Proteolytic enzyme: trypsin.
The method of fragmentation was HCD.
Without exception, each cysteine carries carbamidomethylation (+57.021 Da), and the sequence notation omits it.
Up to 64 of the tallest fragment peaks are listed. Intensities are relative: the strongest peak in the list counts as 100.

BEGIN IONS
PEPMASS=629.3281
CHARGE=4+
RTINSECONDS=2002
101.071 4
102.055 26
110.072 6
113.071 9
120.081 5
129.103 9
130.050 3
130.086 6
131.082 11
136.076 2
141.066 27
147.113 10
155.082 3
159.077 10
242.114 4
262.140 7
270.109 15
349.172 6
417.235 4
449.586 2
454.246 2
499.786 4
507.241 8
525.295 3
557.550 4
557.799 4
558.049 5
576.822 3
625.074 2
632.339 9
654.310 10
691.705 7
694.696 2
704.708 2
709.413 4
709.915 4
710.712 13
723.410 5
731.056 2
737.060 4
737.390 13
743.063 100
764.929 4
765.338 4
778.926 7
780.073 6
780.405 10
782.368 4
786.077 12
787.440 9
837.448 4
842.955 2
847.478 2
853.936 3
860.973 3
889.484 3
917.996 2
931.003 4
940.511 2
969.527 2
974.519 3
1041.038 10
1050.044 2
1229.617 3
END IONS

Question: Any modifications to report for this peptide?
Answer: Negative.

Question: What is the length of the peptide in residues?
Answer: The peptide has 24 residues.

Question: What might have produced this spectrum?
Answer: GTEPGPIRPSHRPGPPVQFGTSDK (confident, 99%)

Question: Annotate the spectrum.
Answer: y1 147.113, y2 262.140, y3 349.172, y5 507.241, y6 654.310, y7 782.368, y12 1229.617, y16^2 853.936, y19^3 691.705, y20^3 710.712, y21^3 743.063, y21^4 557.550, y22^3 786.077, b2 159.077, b18^2 931.003, y1-18 129.103, y1-17 130.086, y7-17 765.338, b2-18 141.066, b3-18 270.109, a2 131.082, p-17^4 625.074, int PG 155.082, imm(Q) 101.071, imm(E) 102.055, imm(H) 110.072, imm(F) 120.081, y21^4 13C 557.799, y21^4 13C2 558.049